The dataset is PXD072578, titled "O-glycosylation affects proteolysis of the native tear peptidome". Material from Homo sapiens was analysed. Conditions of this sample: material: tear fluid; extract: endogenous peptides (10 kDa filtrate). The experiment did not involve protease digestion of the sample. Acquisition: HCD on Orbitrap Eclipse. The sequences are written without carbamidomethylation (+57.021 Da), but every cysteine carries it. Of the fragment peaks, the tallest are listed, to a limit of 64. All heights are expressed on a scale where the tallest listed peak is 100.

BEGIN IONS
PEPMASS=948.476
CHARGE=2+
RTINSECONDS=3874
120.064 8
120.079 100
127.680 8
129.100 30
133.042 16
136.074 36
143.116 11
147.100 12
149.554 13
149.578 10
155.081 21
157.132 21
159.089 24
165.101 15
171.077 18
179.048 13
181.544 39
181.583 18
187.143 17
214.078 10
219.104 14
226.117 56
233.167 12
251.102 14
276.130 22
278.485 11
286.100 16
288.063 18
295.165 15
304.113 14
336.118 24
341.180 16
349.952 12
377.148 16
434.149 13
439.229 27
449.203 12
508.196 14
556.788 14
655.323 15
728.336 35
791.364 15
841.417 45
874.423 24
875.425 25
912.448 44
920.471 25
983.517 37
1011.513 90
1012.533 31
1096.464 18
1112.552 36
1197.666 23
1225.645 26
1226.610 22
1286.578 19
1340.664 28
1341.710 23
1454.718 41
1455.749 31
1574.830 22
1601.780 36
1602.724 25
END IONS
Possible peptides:
  AIAENRADAVTLDGGFIY (90%)
Elemental formula: C84H130N22O28
Calculated monoisotopic mass: 1894.9425 Da
From protein: Lactotransferrin (LTF, P02788)
Taxon: Homo sapiens
Neutral mass: 1894.937 Da
Stretches of unproven order: A1-D8, I17-Y18
Ion assignments: 120.079 (imm(F)); 1011.513 (b10); 841.417 (b8); 912.448 (b9); 1454.718 (b15); 983.517 (a10); 136.074 (imm(Y)); 1112.552 (b11); 1601.780 (b16); 1340.664 (b13); 1225.645 (b12); 157.132 (a2); 295.165 (y2); 556.788 (b11²⁺)